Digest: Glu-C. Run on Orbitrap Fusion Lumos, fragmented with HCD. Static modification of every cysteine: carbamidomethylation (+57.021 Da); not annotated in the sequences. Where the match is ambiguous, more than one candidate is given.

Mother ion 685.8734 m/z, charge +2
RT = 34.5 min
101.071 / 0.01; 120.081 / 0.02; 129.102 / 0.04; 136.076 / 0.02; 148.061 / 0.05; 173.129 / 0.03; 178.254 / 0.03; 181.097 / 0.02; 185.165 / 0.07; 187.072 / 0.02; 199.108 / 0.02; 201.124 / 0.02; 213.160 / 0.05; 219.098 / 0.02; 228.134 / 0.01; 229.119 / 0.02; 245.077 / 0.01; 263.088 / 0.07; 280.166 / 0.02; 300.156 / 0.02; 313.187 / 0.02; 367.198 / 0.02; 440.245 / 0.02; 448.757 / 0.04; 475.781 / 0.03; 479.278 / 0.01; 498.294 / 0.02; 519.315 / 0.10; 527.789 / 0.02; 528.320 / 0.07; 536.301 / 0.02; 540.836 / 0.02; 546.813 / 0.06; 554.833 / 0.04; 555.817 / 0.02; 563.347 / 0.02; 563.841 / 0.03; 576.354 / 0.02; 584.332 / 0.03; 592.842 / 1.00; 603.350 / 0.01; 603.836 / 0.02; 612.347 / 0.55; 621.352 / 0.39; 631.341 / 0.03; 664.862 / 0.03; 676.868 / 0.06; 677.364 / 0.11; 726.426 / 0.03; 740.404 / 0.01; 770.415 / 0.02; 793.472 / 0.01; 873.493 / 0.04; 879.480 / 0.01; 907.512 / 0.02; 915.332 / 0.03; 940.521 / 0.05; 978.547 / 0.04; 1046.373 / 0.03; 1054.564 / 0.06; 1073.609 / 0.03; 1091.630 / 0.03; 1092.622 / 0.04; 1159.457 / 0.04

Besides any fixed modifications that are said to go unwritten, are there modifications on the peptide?
No, none to report.

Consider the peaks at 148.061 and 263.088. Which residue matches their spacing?
That is a gap of 115.027, so it matches aspartate (D) (residue mass 115.027).

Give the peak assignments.
m/z 148.061: y1+ +E
m/z 263.088: y2+ +D
m/z 631.341: y5+ +RVL
m/z 479.278: y8++ +GLR
m/z 536.301: y9++ +N
m/z 592.842: y10++ +I
m/z 187.072: b2+ +AD
m/z 300.156: b3+ +I
m/z 740.404: b7+
m/z 448.757: b8++ +R
m/z 498.294: b9++ +V
m/z 554.833: b10++ +L
m/z 612.347: b11++ +D
m/z 245.077: y2-H2O+
m/z 770.415: y6-NH3+
m/z 940.521: y8-NH3+
m/z 1054.564: y9-NH3+
m/z 527.789: y9-NH3++
m/z 584.332: y10-NH3++
m/z 879.480: b8-NH3+
m/z 440.245: b8-NH3++
m/z 978.547: b9-NH3+
m/z 1091.630: b10-NH3+
m/z 603.836: b11-NH3++
m/z 676.868: prec-H2O++
m/z 677.364: prec-NH3++
m/z 185.165: int VL-CO
m/z 201.124: int DI-CO
m/z 213.160: int VL
m/z 228.134: int IN
m/z 229.119: int DI

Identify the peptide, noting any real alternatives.
ADINGLRRVLDE
Probability: 0.99
Not ruled out: -

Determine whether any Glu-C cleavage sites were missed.
Missed cleavages: none.

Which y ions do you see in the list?
y1, y2, y5, y8, y9 and y10.

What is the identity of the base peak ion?
m/z 592.842 corresponds to y10++, i.e. the last 10 residues (INGLRRVLDE), charge 2+.

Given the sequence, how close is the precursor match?
A theoretical m/z of 685.8730 puts the error at +0.6 ppm.